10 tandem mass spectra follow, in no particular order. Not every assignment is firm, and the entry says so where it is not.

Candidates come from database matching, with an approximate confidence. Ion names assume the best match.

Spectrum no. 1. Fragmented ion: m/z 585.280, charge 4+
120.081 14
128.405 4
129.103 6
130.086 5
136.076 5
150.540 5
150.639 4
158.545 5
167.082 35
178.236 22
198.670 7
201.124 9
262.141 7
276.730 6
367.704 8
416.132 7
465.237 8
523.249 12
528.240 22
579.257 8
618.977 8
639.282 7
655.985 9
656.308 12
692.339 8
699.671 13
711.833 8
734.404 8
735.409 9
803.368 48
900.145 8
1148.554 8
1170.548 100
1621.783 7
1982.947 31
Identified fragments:
262.141	y2+
528.240	y4+
656.308	y5+
803.368	y6+
523.249	y8++
1982.947	y16+
711.833	b12++
129.103	y1-H2O+
130.086	y1-NH3+
639.282	y5-NH3+
579.257	y9-NH3++
120.081	immonium F
First choice: [Gln->pyro-Glu]-QMLESHDKLVEEIFQHEDK [0.90]
Formula: C102H156N26O35S
Intensity explained: 37%
Bond coverage: 7 of 18
Measured neutral mass: 2337.091 Da

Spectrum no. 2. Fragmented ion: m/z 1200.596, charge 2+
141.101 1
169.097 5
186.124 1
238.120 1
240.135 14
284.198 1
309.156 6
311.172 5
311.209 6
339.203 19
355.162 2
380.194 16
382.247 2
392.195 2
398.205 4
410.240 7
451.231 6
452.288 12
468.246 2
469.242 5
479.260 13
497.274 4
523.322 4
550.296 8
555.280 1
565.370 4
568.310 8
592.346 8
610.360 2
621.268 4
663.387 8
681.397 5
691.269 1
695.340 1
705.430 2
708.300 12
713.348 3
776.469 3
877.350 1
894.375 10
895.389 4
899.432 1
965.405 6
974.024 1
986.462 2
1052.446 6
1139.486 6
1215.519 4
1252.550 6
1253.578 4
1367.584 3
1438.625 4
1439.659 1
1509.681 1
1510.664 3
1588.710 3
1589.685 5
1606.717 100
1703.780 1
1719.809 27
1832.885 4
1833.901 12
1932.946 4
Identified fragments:
392.195	y3+
621.268	y5+
708.300	y6+
894.375	y7+
965.405	y8+
1052.446	y9+
1139.486	y10+
1252.550	y11+
1367.584	y12+
1438.625	y13+
1509.681	y14+
1606.717	y15+
1719.809	y16+
1832.885	y17+
398.205	b5+
469.242	b6+
568.310	b7+
681.397	b8+
691.269	y6-NH3+
877.350	y7-NH3+
1588.710	y15-H2O+
1589.685	y15-NH3+
309.156	b4-H2O+
380.194	b5-H2O+
451.231	b6-H2O+
550.296	b7-H2O+
663.387	b8-H2O+
776.469	b9-H2O+
141.101	internal AP-CO
169.097	internal AP
240.135	internal APA
284.198	internal AVI
311.172	internal APAA
339.203	internal PAAV
355.162	internal PAAD
452.288	internal PAAVI
468.246	internal PAADL
555.280	internal PAADLS
565.370	internal PAAVIL
First choice: ASAPAAVILPAADLSSAWSNDNMK [0.98]
Formula: C104H166N28O35S
Intensity explained: 79%
Bond coverage: 16 of 23
Measured neutral mass: 2399.177 Da

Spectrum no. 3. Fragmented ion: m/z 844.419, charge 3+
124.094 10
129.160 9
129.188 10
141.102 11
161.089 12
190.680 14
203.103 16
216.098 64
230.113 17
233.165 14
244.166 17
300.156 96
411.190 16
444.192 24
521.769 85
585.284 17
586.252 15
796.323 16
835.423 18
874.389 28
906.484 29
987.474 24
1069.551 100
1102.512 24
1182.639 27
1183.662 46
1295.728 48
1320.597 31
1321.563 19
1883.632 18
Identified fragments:
244.166	y2+
906.484	y9+
1069.551	y10+
1182.639	y11+
1295.728	y12+
216.098	b2+
300.156	internal DAL
First choice: TNSWYGNNDALIIYTSGTTSKPK [0.90]
Formula: C112H171N29O38
Intensity explained: 43%
Bond coverage: 6 of 22
Measured neutral mass: 2530.235 Da

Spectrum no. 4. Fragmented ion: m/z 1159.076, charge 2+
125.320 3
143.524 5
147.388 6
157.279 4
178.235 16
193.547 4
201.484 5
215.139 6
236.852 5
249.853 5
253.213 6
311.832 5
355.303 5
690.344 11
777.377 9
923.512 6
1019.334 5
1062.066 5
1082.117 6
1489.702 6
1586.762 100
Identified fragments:
690.344	y7+
1489.702	y15+
1586.762	y16+
215.139	b2+
First choice: TLLTSNTPPSTNTALDC[Carbamidomethyl]GAGIGR [0.60]
Measured neutral mass: 2316.137 Da

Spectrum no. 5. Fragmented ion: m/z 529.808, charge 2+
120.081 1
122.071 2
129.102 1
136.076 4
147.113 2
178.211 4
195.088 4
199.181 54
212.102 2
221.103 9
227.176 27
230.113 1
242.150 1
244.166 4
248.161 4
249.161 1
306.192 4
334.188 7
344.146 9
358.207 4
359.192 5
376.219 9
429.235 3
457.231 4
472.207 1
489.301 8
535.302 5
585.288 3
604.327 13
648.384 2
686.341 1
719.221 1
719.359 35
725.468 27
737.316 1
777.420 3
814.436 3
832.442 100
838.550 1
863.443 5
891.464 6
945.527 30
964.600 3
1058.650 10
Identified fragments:
147.113	y1+
248.161	y2+
376.219	y3+
489.301	y4+
604.327	y5+
719.359	y6+
832.442	y7+
945.527	y8+
227.176	b2+
129.102	y1-H2O+
358.207	y3-H2O+
359.192	y3-NH3+
814.436	y7-H2O+
199.181	a2+
212.102	internal QT-H2O
230.113	internal QT
242.150	internal IQ
344.146	internal LDD
457.231	internal LLDD
472.207	internal DDIQ
First choice: ILLDDIQTK [0.99]
Formula: C47H83N11O16
Intensity explained: 74%
Bond coverage: 8 of 8
Measured neutral mass: 1057.601 Da

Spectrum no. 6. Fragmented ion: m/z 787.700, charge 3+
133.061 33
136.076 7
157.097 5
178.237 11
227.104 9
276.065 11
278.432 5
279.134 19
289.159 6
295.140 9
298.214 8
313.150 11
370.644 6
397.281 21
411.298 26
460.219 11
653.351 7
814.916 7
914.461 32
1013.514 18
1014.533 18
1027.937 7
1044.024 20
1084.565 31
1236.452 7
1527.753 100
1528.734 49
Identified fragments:
289.159	y2+
653.351	y5+
914.461	y7+
1084.565	y9+
1527.753	y13+
276.065	b2+
295.140	internal PSQ-H2O
313.150	internal PSQ
460.219	internal PSQF
First choice: DC[Carbamidomethyl]PSQFVPTNMAVNFVQHNR [0.90]
Formula: C101H153N31O31S2
Intensity explained: 44%
Bond coverage: 6 of 19
Measured neutral mass: 2360.078 Da

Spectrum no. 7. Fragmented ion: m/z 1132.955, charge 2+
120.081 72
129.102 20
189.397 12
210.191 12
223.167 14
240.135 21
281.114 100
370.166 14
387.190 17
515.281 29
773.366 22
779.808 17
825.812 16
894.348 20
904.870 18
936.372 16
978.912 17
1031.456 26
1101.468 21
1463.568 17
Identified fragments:
281.114	y2+
387.190	b3+
515.281	b4+
773.366	b6+
1031.456	b8+
1463.568	b12+
936.372	b16++
240.135	b2-H2O+
370.166	b3-NH3+
1101.468	b9-NH3+
825.812	b14-NH3++
120.081	immonium F
First choice: KEEKEEEESDDDM[Oxidation]GFGLFD [0.90]
Formula: C94H137N21O42S
Intensity explained: 74%
Bond coverage: 7 of 18
Measured neutral mass: 2263.895 Da

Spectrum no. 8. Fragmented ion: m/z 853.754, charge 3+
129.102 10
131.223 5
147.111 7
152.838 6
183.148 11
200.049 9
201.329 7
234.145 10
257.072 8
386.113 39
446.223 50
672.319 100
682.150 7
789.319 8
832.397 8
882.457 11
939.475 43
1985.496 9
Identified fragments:
147.111	y1+
234.145	y2+
446.223	y4+
672.319	y6+
882.457	y8+
939.475	y9+
129.102	y1-H2O+
First choice: LTKFENDEDTVSQLGPIPEPDSK [0.90]
Formula: C111H175N27O42
Intensity explained: 66%
Bond coverage: 6 of 22
Measured neutral mass: 2558.240 Da

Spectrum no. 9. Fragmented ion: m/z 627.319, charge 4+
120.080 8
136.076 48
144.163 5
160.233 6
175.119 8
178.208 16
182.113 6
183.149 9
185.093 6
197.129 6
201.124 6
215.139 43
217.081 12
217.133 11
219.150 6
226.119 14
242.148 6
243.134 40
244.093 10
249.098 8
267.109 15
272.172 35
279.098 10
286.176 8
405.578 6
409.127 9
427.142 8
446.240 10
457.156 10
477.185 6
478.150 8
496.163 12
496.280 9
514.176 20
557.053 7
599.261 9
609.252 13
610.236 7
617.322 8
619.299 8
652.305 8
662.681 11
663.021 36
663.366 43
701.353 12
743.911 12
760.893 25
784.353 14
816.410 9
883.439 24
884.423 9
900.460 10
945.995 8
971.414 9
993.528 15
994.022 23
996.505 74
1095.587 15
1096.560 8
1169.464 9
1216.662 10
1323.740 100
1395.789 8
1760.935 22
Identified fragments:
175.119	y1+
784.353	y6+
883.439	y7+
996.505	y8+
1095.587	y9+
1760.935	y15+
993.528	y17++
662.681	y17+++
243.134	b2+
652.305	y5-NH3+
215.139	a2+
136.076	immonium Y
994.022	y17++ iso1
First choice: LEYDPQLQSVTHVLVDEVHER [0.90]
Formula: C110H172N30O37
Intensity explained: 34%
Bond coverage: 8 of 20
Measured neutral mass: 2505.247 Da

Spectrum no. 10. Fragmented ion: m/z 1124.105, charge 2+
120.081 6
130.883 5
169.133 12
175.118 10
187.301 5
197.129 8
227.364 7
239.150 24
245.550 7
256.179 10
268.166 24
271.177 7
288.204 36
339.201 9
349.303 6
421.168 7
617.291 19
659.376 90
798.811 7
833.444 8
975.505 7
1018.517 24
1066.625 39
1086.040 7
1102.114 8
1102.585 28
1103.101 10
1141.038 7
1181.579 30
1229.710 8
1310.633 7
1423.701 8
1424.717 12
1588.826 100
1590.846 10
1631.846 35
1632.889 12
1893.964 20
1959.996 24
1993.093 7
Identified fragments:
175.118	y1+
288.204	y2+
659.376	y5+
1018.517	y8+
1181.579	y9+
1310.633	y10+
1423.701	y11+
256.179	b2+
1066.625	b10+
1229.710	b11+
1588.826	b14+
1959.996	b17+
271.177	y2-NH3+
239.150	b2-NH3+
169.133	internal VP-CO
197.129	internal VP
120.081	immonium F
1424.717	y11+ iso1
First choice: VRVPTTGIIEYPFDLEEIR [0.90]
Formula: C103H163N25O31
Intensity explained: 64%
Bond coverage: 8 of 18
Measured neutral mass: 2246.195 Da

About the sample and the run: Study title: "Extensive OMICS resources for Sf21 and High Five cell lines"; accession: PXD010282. Species in the dataset: Spodoptera frugiperda and Trichoplusia ni. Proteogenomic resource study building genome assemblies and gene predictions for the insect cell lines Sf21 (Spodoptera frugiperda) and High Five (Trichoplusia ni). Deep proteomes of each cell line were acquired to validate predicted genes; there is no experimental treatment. The enzyme used for digestion was trypsin. Processing: isotope clusters collapsed and converted to charge 1; other peaks left as measured.